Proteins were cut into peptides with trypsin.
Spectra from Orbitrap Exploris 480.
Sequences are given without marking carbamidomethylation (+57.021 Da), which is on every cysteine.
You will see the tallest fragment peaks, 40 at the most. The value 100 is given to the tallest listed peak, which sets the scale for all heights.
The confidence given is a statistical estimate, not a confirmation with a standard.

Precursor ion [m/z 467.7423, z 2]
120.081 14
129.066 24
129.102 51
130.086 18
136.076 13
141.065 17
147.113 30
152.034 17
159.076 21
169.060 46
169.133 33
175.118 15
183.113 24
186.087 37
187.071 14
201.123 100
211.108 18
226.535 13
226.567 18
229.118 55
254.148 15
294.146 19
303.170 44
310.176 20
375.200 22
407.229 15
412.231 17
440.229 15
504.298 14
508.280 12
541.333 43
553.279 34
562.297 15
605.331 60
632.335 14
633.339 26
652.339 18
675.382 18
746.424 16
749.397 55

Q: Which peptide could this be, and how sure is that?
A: GQPVGWYK
Estimated confidence: 99%

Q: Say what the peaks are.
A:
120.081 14 ?
129.066 24 ?
129.102 51 y1-H2O
130.086 18 y1-NH3
136.076 13 Y immonium
141.065 17 ?
147.113 30 y1
152.034 17 ?
159.076 21 ?
169.060 46 b2-NH3
169.133 33 ?
175.118 15 ?
183.113 24 ?
186.087 37 b2
187.071 14 ?
201.123 100 ?
211.108 18 ?
226.535 13 ?
226.567 18 ?
229.118 55 ?
254.148 15 int. PVG
294.146 19 ?
303.170 44 ?
310.176 20 y2
375.200 22 y6^2
407.229 15 ?
412.231 17 ?
440.229 15 int. PVGW
504.298 14 ?
508.280 12 ?
541.333 43 ?
553.279 34 y4
562.297 15 ?
605.331 60 ?
632.335 14 ?
633.339 26 ?
652.339 18 y5
675.382 18 ?
746.424 16 ?
749.397 55 y6

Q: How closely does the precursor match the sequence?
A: A theoretical m/z of 467.7427 puts the error at -0.9 ppm.

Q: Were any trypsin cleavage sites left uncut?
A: Missed cleavages: none.

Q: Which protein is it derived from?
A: CRISPR-associated protein, Cmr1 family (Ferpe_1537, H9UDL2), residues 297 to 304.